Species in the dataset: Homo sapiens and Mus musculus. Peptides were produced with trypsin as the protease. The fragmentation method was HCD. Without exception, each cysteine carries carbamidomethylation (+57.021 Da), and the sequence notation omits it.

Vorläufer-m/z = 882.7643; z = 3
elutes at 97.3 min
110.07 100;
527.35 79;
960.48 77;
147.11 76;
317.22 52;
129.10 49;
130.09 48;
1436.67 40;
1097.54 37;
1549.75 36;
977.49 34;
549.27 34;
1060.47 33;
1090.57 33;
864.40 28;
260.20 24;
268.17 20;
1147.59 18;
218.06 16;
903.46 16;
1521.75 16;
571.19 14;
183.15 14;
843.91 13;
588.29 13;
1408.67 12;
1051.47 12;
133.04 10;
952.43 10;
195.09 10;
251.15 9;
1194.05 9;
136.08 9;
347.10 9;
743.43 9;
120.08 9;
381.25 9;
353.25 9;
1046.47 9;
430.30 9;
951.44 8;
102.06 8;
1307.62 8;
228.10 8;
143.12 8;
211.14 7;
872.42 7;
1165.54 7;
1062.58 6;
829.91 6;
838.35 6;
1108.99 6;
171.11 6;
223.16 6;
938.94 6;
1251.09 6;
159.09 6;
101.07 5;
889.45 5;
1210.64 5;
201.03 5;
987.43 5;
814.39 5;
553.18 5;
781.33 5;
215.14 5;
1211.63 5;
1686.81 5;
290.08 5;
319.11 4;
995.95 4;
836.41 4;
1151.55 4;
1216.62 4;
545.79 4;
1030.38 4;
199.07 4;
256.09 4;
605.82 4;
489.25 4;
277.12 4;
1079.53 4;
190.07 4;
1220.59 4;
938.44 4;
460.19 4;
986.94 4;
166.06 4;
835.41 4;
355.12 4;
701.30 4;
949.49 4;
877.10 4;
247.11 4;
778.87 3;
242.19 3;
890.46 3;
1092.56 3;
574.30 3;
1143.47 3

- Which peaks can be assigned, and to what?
  147.11 y1 +K; 260.20 y2 +L; 317.22 y3 +G; 430.30 y4 +L; 527.35 y5 +P; 743.43 y7 +SE; 903.46 y8 +C; 960.48 y9 +G; 1097.54 y10 +H; 549.27 y10^2+; 605.82 y11^2+ +L; 778.87 y14^2+ +GCE; 835.41 y15^2+ +L; 218.06 b2 +GC; 319.11 b3 +T; 588.29 b5 +LR; 864.40 b7 +FE; 977.49 b8 +L; 489.25 b8^2+; 1090.57 b9 +L; 545.79 b9^2+; 1147.59 b10 +G; 574.30 b10^2+; 1307.62 b11 +C; 1436.67 b12 +E; 1549.75 b13 +L; 1686.81 b14 +H; 843.91 b14^2+; 872.42 b15^2+ +G; 952.43 b16^2+ +C; 995.95 b17^2+ +S; 1060.47 b18^2+ +E; 1108.99 b19^2+ +P; 1165.54 b20^2+ +L; 1194.05 b21^2+ +G; 129.10 y1-H2O; 130.09 y1-NH3; 242.19 y2-H2O; 1079.53 y10-H2O; 986.94 b17-H2O^2+; 987.43 b17-NH3^2+; 1051.47 b18-H2O^2+; 190.07 a2; 836.41 a7; 949.49 a8; 1408.67 a12; 1521.75 a13; 877.10 precursor-NH3^3+; 143.12 int LG-CO; 171.11 int LG; 183.15 int PL-CO; 195.09 int HG; 211.14 int PL; 215.14 int TL; 223.16 int LH-CO; 251.15 int LH; 268.17 int PLG; 277.12 int FE; 290.08 int CE; 347.10 int GCE; 355.12 int HGC; 381.25 int PLGL; 460.19 int LGCE; 102.06 imm E; 110.07 imm H; 120.08 imm F; 133.04 imm C(cam)

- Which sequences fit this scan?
  1. GCTLRFELLGCELHGCSEPLGLK 0.99

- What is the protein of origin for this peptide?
  Lactadherin (Mfge8, P21956, Mus musculus), residues 293 to 315.

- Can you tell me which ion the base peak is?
  The peak at m/z 110.07 belongs to imm H, i.e. the immonium ion of histidine.